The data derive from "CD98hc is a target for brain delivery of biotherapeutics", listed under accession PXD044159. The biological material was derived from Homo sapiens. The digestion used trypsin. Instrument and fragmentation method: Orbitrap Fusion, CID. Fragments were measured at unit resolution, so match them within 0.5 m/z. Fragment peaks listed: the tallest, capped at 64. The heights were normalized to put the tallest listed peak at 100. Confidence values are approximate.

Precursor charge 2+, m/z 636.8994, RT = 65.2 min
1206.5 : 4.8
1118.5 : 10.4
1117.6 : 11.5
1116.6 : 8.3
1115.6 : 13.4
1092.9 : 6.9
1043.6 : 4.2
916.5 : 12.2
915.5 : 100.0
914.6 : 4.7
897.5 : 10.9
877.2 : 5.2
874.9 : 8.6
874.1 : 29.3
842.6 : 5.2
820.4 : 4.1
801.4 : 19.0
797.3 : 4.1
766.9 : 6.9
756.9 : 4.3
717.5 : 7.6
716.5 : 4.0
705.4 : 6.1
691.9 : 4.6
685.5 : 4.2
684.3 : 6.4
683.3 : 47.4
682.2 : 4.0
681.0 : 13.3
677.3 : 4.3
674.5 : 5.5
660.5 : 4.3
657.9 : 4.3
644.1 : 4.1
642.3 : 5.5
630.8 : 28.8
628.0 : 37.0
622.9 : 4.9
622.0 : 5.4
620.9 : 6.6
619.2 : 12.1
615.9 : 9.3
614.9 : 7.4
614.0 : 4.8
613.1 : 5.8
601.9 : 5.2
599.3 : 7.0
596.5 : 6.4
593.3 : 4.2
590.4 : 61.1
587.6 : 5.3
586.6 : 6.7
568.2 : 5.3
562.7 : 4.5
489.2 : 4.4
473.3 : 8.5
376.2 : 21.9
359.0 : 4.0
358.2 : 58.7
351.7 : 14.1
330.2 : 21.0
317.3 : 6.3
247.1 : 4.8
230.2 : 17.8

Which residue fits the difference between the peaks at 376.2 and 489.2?
The gap comes to 113.0. The residue that fits is leucine or isoleucine (L/I), residue mass 113.1.

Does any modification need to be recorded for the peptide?
Yes. Mods: a TMT 6/10/11-plex tag on the N-terminus and a TMT 6/10/11-plex tag on K7.

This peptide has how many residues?
Its length is 7 residues.

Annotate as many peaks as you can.
y1 +K(+229.16)	376.2
y2 +L	489.2
y3 +T	590.4
y4 +D	705.4
y6 +PL	915.5
b1 +(+229.16)-Q	358.2
b3 +PL	568.2
b4 +D	683.3
b6 +TL	897.5
y5-NH3	801.4
a1	330.2
precursor-H2O²⁺	628.0
b1+i	359.0
b4+i	684.3
y6+i	916.5

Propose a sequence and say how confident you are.
(+229.16)-QPLDTLK(+229.16)
Confidence: very likely
Also possible: (+229.16)-QPLDTIK(+229.16) (long shot)

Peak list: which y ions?
y1, y2, y3, y4 and y6.